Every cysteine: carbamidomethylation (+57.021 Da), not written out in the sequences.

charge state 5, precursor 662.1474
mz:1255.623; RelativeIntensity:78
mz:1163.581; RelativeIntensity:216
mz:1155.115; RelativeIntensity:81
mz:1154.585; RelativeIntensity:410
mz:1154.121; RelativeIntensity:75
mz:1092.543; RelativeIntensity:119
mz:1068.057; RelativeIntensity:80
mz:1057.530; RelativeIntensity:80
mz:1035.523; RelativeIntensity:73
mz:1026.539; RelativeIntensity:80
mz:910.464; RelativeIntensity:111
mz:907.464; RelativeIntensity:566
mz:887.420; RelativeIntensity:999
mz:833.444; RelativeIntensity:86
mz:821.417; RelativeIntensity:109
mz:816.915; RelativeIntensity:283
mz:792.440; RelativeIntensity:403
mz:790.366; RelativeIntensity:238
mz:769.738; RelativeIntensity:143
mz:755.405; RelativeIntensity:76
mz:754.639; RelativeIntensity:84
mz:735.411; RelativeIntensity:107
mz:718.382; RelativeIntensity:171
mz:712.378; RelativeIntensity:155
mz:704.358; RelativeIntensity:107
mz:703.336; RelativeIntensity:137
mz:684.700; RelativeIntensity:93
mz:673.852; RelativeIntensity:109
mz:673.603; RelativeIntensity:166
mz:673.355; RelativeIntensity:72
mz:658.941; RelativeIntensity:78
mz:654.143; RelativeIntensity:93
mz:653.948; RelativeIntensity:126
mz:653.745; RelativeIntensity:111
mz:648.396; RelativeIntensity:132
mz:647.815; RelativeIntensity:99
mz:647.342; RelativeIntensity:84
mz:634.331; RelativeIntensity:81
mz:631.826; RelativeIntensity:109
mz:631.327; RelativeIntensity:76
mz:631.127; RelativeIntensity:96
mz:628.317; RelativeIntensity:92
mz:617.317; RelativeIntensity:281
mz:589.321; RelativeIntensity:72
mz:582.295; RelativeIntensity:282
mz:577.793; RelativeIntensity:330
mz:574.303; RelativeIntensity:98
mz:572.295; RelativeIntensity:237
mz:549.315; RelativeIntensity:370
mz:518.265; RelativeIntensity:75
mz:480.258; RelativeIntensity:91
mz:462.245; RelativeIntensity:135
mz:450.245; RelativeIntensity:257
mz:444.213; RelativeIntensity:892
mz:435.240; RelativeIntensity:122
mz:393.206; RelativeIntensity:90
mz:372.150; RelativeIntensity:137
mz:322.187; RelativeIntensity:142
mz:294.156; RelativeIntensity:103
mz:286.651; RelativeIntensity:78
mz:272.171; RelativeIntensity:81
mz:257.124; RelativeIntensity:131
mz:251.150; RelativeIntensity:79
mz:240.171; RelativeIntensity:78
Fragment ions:
y(2): 272.171
y(3): 435.240
y(4): 572.295
y(4) 2+: 286.651
y(5): 703.336
y(6): 790.366
y(7): 887.420
y(7) 2+: 444.213
y(9): 1057.530
y(10): 1154.585
y(10) 2+: 577.793
y(11): 1255.623
y(11) 2+: 628.317
y(15) 2+: 833.444
b(2): 294.156
b(4): 480.258
b(5): 617.317
b(7) 2+: 393.206
b(12) 2+: 647.815
b(13) 2+: 704.358
b(15) 2+: 821.417
b(19) 2+: 1026.539
b(19) 3+: 684.700
b(20) 3+: 718.382
b(22) 3+: 769.738
b(4)-H2O: 462.245
b(20)-H2O 2+: 1068.057
a(5): 589.321
int. HL: 251.150
Sequence: [Carbamyl]-LHSVHPASLDGHLPHPSLITPGLPSMHYPR
Est. probability: 0.99
Mods: carbamylation on the N-terminus
Calculated mass: 3305.6880 Da
Bond coverage: 17 of 29

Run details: The material is from Homo sapiens. The enzyme used for digestion was trypsin. Fragmentation method: HCD.